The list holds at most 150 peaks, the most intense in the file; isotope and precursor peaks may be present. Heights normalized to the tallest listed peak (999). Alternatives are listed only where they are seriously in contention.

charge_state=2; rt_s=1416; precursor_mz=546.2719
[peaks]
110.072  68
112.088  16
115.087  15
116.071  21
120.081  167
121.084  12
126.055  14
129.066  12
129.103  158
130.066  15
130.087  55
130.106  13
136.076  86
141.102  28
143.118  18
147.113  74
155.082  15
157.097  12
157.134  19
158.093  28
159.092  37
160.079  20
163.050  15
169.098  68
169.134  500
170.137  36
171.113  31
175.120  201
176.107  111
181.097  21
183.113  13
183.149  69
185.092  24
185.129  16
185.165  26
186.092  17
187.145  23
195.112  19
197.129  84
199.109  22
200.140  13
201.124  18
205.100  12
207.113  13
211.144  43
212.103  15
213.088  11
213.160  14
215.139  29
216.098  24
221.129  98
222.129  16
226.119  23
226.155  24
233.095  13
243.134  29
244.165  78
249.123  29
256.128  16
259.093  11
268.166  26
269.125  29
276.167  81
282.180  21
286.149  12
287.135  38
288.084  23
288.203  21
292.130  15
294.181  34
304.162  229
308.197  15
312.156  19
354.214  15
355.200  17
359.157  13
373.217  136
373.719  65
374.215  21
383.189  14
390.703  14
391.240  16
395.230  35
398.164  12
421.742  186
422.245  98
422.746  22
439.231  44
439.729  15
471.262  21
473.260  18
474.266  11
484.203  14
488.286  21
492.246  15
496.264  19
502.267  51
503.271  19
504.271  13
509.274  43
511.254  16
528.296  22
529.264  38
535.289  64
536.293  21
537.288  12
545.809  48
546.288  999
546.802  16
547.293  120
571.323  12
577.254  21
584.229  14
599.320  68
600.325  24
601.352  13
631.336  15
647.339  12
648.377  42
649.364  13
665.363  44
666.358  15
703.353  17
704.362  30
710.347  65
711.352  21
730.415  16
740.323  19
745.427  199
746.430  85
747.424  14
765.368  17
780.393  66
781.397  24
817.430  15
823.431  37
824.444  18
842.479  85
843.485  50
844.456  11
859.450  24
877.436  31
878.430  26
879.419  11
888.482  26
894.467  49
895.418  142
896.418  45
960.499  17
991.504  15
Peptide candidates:
#1 [Delta:H(2)C(2)]-AVDDGVNTFK 85%
PTMs: an acetaldehyde adduct on the N-terminus
Calculated mass: 1090.5295 Da
Mass error: -0.2 ppm
Intensity explained: 23%
Order not shown by the fragments: A1-V2
Assignments: 120.081 [imm(F)], 121.084 [imm(F) isotope], 129.103 [y(1)-H2O], 130.087 [y(1)-NH3], 130.106 [y(1)-H2O isotope], 147.113 [y(1)], 169.134 [a(2)], 170.137 [a(2) isotope], 197.129 [b(2)], 288.084 [internal DDG], 294.181 [y(2)], 312.156 [b(3)], 390.703 [y(7)++], 395.230 [y(3)], 484.203 [b(5)], 492.246 [y(4)-NH3], 509.274 [y(4)], 665.363 [y(6)], 780.393 [y(7)], 781.397 [y(7) isotope], 895.418 [y(8)], 896.418 [y(8) isotope]

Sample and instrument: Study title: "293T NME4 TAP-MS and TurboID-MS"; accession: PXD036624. The sample is from Homo sapiens. Conditions of this sample: strain: HEK293T; material: cells; treatment: bait: NME4. The proteins had been digested by trypsin. Which instrument and fragmentation? Q Exactive HF and HCD.